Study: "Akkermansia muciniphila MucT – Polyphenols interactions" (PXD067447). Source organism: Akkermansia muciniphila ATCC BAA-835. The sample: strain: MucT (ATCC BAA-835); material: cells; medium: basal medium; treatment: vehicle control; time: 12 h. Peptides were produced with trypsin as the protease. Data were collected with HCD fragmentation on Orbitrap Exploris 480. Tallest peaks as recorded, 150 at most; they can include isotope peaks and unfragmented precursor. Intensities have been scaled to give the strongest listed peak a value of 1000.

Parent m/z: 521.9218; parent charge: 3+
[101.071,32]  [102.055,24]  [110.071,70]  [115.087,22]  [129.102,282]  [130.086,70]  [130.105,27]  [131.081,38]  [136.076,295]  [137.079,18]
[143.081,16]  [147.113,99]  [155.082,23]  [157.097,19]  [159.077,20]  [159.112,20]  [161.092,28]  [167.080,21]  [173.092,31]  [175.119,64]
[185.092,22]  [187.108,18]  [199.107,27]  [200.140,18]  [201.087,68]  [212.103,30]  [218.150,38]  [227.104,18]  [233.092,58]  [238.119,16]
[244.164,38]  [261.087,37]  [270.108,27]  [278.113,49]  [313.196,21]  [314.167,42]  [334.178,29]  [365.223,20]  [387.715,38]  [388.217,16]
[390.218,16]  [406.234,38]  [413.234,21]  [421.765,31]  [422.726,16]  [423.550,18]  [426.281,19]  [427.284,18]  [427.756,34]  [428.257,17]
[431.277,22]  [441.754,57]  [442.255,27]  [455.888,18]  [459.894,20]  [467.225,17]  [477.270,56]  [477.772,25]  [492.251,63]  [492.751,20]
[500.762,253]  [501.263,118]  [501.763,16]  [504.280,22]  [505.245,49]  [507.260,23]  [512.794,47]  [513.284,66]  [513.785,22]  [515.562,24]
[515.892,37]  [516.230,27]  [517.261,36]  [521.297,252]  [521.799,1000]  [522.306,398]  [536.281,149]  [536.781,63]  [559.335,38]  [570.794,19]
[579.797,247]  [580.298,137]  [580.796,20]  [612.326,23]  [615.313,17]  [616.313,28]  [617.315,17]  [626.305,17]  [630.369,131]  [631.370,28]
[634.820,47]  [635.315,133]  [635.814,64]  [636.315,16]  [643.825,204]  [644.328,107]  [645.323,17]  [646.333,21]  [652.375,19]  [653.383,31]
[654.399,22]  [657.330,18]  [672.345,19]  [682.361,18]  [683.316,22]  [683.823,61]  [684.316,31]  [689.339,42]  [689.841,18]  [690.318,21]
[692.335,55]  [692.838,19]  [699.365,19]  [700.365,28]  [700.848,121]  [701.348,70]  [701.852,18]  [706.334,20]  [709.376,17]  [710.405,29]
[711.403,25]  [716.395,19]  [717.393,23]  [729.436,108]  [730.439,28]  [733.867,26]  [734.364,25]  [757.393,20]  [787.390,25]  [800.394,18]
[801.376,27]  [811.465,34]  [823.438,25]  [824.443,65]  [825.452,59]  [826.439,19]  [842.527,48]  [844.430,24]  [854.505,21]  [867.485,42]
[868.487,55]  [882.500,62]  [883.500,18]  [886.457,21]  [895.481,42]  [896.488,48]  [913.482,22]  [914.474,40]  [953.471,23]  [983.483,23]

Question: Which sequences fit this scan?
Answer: {"YNQSAPENESLRR": "99%"}

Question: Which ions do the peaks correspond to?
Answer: 101.071 = imm(Q), 102.055 = imm(E), 136.076 = imm(Y), 137.079 = imm(Y) 13C, 175.119 = y1, 261.087 = b2-NH3, 278.113 = b2, 387.715 = y6 2+, 388.217 = y6 2+ 13C, 492.251 = y8-NH3 2+, 492.751 = y8-NH3 2+ 13C, 500.762 = y8 2+, 501.263 = y8 2+ 13C, 501.763 = y8 2+ 13C2, 536.281 = y9 2+, 536.781 = y9 2+ 13C, 570.794 = y10-H2O 2+, 579.797 = y10 2+, 580.298 = y10 2+ 13C, 580.796 = y10 2+ 13C2, 634.820 = y11-H2O 2+, 635.315 = y11-NH3 2+, 635.814 = y11-NH3 2+ 13C, 636.315 = y11-NH3 2+ 13C2, 643.825 = y11 2+, 644.328 = y11 2+ 13C, 692.335 = y12-NH3 2+, 692.838 = y12-NH3 2+ 13C, 700.848 = y12 2+, 701.348 = y12 2+ 13C, 701.852 = y12 2+ 13C2, 757.393 = y6-NH3, 983.483 = y8-NH3
Likely interfering peptide: GVRIPEGNAK/2 at m/z 520.80, with 147.113 = y1, 157.097 = b2, 218.150 = y2, 313.196 = b3, 426.281 = b4, 615.313 = y6, 652.375 = b6, 823.438 = b8